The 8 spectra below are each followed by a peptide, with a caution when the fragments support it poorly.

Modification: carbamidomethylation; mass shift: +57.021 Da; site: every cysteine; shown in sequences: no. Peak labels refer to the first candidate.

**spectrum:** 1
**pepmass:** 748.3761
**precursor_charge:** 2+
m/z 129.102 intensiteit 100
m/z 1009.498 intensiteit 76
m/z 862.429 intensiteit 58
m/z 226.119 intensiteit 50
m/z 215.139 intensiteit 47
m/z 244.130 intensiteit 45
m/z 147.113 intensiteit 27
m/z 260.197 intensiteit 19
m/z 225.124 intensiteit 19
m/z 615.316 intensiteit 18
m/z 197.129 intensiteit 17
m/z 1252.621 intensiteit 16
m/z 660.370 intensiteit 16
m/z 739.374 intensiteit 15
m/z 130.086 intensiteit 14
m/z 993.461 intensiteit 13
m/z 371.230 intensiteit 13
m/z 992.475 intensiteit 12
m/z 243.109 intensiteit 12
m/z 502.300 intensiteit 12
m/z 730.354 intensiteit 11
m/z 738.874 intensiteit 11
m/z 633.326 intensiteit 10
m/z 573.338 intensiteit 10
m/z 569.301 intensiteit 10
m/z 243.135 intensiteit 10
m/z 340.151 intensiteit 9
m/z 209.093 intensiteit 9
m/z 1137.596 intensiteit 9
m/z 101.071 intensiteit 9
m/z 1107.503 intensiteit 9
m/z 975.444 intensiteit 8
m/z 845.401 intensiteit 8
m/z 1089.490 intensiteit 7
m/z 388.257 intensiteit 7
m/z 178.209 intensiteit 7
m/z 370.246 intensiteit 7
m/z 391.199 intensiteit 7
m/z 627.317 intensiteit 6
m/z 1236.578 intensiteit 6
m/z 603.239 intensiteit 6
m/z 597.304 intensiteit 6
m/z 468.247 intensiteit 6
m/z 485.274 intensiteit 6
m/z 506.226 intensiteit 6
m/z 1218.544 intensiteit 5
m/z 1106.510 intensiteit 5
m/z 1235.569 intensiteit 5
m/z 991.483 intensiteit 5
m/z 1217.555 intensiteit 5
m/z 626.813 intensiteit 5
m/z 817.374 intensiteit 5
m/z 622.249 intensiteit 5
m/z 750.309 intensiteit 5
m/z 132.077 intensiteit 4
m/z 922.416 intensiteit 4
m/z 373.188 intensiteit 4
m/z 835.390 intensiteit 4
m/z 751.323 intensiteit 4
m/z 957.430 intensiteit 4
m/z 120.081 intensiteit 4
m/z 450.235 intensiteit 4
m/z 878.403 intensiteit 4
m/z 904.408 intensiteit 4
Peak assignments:
y1 +K: 147.113
y2 +L: 260.197
y3 +Q: 388.257
y4 +N: 502.300
y5 +A: 573.338
y6 +S: 660.370
y8 +N(+0.98)S: 862.429
y9 +F: 1009.498
y10 +K: 1137.596
y10²⁺: 569.301
y11 +D: 1252.621
y11²⁺: 626.813
b2 +EL: 243.135
b5 +DKF: 633.326
b7 +N(+0.98)S: 835.390
b8 +S: 922.416
b9 +A: 993.461
b10 +N: 1107.503
b11 +Q: 1235.569
y1-H2O: 129.102
y1-NH3: 130.086
y3-H2O: 370.246
y3-NH3: 371.230
y4-NH3: 485.274
y8-NH3: 845.401
y9-H2O: 991.483
y9-NH3: 992.475
b2-H2O: 225.124
b3-H2O: 340.151
b4-H2O: 468.247
b5-H2O: 615.316
b7-H2O: 817.374
b8-H2O: 904.408
b9-H2O: 975.444
b10-H2O: 1089.490
b11-H2O: 1217.555
a2: 215.139
prec-H2O²⁺: 738.874
internal NQ: 243.109
internal DK: 244.130
internal DKF: 391.199
internal DKFN(+0.98): 506.226
immonium Q: 101.071
immonium F: 120.081
y11²⁺ M+1: 627.317
prec-H2O²⁺ M+1: 739.374
b11-H2O M+1: 1218.544
b11 M+1: 1236.578
Match: ELDKFN(+0.98)SSANQLK via the M+1 peak
Reliability: confident
Mods: deamidation on N6 | Calculated mass: 1493.7362 Da | Bond coverage: 10 of 12

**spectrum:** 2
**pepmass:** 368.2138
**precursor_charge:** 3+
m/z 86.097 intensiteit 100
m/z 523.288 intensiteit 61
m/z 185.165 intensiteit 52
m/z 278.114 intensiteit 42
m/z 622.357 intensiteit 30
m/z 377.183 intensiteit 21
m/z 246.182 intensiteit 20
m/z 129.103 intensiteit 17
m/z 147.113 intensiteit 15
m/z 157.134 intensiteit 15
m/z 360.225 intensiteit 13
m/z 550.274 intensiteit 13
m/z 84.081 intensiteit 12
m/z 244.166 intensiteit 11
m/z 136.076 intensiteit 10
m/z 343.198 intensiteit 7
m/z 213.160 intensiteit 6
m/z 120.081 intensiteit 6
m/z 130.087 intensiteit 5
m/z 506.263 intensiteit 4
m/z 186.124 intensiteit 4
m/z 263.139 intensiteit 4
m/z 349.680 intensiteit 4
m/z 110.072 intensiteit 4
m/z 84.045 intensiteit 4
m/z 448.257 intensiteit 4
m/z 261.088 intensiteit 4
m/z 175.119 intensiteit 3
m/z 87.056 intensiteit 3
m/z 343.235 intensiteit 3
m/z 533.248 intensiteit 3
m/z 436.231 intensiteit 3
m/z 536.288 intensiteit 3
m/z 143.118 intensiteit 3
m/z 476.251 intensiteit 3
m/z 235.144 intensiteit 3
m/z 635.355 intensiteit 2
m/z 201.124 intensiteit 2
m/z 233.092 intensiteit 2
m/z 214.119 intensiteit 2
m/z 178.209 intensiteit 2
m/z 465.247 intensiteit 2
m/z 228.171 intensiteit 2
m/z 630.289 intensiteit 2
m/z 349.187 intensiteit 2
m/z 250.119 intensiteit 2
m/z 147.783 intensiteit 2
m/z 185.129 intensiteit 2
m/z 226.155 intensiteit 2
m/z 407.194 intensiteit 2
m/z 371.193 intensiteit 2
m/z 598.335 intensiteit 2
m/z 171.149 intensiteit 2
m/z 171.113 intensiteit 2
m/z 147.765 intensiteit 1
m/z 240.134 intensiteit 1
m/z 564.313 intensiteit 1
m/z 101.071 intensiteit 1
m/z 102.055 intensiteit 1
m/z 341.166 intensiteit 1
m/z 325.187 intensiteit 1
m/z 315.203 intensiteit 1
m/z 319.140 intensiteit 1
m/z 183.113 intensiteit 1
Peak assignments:
y1 +K: 147.113
y2 +V: 246.182
y3 +W(+15.99): 448.257
b2 +KV: 228.171
y1-H2O: 129.103
y1-NH3: 130.087
immonium E-H2O: 84.045
immonium K-NH3: 84.081
immonium L/I: 86.097
immonium N: 87.056
immonium E: 102.055
Match: KVEINAW(+15.99)VK
Reliability: confident
Mods: oxidation on W7 | Calculated mass: 1101.6182 Da | Precursor error: +1.2 ppm | Bond coverage: 4 of 8

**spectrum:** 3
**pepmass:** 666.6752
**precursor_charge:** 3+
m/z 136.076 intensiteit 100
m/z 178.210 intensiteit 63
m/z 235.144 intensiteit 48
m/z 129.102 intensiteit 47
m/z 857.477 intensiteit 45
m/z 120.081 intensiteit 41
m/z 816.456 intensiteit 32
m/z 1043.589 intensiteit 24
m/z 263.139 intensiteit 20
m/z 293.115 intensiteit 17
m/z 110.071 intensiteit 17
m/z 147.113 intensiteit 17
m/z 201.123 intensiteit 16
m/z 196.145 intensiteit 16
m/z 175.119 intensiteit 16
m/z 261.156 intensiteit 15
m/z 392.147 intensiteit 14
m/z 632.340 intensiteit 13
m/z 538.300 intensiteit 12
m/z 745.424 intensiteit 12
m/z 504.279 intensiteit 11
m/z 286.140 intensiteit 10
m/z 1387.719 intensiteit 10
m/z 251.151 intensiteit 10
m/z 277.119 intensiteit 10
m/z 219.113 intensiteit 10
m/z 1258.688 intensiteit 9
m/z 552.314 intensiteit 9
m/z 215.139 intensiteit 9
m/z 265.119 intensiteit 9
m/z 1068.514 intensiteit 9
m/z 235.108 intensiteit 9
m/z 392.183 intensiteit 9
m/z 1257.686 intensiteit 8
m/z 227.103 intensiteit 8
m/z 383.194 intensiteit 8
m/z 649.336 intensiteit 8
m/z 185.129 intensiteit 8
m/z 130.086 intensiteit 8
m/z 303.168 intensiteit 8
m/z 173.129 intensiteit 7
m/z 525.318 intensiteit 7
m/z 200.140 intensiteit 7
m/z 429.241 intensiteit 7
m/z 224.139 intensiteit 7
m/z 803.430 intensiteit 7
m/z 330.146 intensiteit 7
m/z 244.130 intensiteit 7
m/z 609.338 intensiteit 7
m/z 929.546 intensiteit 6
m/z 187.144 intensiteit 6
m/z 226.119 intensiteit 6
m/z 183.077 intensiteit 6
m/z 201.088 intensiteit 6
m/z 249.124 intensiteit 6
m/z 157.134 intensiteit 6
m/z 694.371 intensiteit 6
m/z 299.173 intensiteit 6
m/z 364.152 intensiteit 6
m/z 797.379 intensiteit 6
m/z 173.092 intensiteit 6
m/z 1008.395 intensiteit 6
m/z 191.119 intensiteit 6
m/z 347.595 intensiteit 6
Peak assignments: nothing assigned
Match: unassigned

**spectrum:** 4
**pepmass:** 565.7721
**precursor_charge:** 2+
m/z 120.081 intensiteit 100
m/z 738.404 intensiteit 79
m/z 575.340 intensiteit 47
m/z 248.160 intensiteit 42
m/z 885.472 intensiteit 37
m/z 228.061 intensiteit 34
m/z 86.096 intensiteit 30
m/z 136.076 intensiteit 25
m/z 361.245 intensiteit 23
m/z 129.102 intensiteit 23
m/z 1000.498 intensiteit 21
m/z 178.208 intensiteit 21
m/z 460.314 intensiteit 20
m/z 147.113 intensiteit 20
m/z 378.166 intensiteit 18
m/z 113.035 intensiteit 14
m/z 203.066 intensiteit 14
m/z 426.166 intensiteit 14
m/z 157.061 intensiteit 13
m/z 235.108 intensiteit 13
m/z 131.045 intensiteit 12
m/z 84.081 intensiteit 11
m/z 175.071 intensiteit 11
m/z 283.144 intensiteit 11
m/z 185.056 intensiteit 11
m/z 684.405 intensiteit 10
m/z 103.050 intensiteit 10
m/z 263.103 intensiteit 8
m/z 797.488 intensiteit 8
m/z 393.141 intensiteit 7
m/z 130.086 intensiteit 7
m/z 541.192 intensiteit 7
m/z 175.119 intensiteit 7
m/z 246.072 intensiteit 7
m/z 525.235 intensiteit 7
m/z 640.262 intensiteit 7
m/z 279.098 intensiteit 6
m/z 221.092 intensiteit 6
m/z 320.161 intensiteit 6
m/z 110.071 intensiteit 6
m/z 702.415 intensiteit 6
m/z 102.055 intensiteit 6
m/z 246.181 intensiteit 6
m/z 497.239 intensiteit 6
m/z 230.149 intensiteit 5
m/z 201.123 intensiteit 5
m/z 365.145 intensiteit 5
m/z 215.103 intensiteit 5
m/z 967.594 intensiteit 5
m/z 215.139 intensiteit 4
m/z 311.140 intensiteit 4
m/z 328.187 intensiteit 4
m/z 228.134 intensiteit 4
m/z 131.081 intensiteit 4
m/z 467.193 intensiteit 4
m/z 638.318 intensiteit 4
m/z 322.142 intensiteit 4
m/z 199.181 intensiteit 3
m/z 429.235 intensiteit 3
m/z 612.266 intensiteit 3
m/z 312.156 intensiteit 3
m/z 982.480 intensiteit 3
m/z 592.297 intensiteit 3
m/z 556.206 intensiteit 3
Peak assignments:
y1 +K: 147.113
y2 +T: 248.160
y3 +I: 361.245
y4 +V: 460.314
y5 +D: 575.340
y6 +Y: 738.404
y7 +F: 885.472
y8 +D: 1000.498
y1-H2O: 129.102
y1-NH3: 130.086
y2-H2O: 230.149
y8-H2O: 982.480
a1: 102.055
internal DV: 215.103
internal IT: 215.139
internal DF-CO: 235.108
internal DF: 263.103
internal YD: 279.098
internal FY-CO: 283.144
internal FY: 311.140
internal DVI: 328.187
internal YDV: 378.166
internal DFY: 426.166
internal DVIT: 429.235
internal FYDV: 525.235
internal DFYD: 541.192
immonium K-NH3: 84.081
immonium L/I: 86.096
immonium F: 120.081
immonium Y: 136.076
Match: (+42.01)-SDFYDVITK via the M+1 peak
Reliability: probable
Mods: acetylation on the N-terminus | Calculated mass: 1128.5339 Da | Bond coverage: 8 of 8

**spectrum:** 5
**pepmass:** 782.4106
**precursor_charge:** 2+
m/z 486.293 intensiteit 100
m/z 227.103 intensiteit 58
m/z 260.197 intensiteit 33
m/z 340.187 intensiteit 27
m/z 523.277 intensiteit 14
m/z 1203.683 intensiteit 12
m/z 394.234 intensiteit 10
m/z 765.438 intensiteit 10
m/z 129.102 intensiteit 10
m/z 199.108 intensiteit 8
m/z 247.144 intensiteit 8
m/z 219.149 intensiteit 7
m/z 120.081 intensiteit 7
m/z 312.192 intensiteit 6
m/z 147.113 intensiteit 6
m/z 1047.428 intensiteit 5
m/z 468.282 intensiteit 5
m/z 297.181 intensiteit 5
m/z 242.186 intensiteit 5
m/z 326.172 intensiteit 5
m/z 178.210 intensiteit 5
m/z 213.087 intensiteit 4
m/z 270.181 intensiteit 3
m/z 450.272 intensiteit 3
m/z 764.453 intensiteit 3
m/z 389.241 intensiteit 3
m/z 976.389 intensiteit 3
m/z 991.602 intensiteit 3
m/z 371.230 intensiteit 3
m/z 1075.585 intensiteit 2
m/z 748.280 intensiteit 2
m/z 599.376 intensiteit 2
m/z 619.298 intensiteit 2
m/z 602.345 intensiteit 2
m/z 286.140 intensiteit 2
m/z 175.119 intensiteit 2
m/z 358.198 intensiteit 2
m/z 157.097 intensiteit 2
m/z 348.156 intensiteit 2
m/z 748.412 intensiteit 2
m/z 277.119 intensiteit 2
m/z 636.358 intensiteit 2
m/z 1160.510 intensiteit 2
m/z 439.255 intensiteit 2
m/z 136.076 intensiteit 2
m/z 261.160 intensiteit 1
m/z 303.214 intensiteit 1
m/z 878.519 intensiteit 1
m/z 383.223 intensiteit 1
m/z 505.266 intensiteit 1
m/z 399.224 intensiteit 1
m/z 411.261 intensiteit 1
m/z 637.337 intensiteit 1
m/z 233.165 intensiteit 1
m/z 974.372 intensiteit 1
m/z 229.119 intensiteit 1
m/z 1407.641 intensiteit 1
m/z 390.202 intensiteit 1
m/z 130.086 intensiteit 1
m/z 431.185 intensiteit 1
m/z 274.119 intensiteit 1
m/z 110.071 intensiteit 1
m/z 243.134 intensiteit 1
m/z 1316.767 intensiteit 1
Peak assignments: nothing assigned
Match: unknown

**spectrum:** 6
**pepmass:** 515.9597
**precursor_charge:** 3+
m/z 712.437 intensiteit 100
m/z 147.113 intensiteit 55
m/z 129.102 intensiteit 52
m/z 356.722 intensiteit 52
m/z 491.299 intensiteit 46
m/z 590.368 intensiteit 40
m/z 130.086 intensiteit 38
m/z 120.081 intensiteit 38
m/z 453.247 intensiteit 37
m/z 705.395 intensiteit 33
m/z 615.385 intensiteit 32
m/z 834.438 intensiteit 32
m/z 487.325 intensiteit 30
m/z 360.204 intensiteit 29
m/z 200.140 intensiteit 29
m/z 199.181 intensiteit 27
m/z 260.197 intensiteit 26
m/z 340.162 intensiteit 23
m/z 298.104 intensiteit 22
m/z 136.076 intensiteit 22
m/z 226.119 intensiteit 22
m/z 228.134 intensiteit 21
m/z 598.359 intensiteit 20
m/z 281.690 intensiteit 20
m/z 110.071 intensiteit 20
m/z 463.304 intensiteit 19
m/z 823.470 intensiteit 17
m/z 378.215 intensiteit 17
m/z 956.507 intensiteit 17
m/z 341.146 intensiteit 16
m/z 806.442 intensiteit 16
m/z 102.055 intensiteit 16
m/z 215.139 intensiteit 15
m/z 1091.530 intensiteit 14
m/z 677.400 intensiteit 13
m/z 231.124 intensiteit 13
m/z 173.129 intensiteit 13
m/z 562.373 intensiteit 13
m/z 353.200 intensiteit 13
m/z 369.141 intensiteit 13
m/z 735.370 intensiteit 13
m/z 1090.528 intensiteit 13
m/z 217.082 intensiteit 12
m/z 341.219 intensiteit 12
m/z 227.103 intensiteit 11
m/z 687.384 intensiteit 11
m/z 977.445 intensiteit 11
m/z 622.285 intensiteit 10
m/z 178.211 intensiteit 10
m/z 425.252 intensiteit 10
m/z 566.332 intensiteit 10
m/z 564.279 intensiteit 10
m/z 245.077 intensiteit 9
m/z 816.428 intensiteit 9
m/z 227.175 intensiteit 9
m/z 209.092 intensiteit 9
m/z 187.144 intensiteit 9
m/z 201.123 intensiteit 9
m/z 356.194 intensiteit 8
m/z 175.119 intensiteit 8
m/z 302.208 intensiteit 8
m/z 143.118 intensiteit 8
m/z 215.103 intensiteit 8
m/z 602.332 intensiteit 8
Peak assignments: nothing assigned
Match: no reliable match

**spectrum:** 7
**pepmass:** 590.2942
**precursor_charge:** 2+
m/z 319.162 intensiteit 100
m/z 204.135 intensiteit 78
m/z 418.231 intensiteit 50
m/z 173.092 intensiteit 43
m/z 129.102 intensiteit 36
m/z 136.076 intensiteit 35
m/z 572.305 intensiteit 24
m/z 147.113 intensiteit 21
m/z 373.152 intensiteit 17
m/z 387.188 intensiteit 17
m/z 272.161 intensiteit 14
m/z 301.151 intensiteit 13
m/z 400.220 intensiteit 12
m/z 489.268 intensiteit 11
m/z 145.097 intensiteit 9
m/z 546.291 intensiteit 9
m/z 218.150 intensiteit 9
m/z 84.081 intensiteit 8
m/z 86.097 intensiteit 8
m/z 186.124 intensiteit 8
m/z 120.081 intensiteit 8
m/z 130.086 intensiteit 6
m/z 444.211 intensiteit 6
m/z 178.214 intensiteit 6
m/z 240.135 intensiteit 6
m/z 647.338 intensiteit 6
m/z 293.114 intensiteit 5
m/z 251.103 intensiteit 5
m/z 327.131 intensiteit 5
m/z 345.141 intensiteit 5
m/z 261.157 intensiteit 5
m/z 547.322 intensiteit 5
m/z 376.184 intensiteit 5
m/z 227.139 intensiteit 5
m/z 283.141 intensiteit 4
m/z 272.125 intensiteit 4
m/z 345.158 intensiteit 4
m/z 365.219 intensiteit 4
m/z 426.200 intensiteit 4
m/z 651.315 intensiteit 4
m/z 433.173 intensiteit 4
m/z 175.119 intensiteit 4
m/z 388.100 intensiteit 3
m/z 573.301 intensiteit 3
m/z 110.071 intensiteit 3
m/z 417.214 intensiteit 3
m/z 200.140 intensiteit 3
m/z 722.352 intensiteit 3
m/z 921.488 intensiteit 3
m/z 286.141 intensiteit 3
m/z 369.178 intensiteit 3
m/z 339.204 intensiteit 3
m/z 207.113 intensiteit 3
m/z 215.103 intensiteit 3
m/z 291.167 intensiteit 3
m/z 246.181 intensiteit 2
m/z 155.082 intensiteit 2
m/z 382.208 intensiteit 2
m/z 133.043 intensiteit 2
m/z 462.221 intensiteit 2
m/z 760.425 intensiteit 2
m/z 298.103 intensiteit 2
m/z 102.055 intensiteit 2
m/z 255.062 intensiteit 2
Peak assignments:
y1 +K: 147.113
y2 +G: 204.135
y4 +DV: 418.231
b5: 647.338
y1-H2O: 129.102
y1-NH3: 130.086
y2-H2O: 186.124
y4-H2O: 400.220
internal DVG: 272.125
immonium K-NH3: 84.081
immonium L/I: 86.097
immonium F: 120.081
Match: (+42.01)-DTLFKDDVGK
Reliability: probable
Next best: (+42.01)-DTLFKDVDGK (unlikely)
The peaks leave doubt about the order of one residue pair.
Mods: acetylation on the N-terminus | Calculated mass: 1178.5819 Da | Precursor error: -6.8 ppm | Bond coverage: 4 of 9

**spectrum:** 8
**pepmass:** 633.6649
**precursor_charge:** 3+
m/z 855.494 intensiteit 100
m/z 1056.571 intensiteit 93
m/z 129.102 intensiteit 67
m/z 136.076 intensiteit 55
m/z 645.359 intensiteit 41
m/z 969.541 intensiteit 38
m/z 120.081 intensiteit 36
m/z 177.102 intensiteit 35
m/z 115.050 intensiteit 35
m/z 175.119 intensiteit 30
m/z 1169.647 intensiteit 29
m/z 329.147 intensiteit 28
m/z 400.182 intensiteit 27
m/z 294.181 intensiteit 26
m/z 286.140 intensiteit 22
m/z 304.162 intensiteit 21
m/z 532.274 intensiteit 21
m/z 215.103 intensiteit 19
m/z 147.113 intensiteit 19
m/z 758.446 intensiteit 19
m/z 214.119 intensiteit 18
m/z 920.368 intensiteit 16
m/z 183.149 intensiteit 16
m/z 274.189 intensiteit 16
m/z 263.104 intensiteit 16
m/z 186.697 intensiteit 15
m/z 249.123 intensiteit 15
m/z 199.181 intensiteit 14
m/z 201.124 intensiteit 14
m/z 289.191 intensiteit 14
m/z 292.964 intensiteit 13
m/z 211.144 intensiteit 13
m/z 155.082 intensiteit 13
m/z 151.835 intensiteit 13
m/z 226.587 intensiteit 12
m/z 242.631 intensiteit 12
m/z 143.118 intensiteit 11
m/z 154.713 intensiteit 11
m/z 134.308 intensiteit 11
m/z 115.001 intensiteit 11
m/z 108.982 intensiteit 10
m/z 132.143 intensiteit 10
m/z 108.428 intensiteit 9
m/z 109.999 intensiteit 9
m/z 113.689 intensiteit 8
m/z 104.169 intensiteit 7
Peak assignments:
y1 +R: 175.119
y2 +V: 274.189
y4 +EE: 532.274
y5 +L: 645.359
y6 +L: 758.446
y7 +P: 855.494
y8 +N: 969.541
y9 +S: 1056.571
y10 +I: 1169.647
internal VDA: 286.140
Match: (+42.01)-AVDAATSAISNPLLEEVR via the M+1 peak
Reliability: confident
Mods: acetylation on the N-terminus | Calculated mass: 1896.9793 Da | Bond coverage: 9 of 17

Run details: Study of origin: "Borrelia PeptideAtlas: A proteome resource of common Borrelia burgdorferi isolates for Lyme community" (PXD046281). Sample organism: Borreliella burgdorferi. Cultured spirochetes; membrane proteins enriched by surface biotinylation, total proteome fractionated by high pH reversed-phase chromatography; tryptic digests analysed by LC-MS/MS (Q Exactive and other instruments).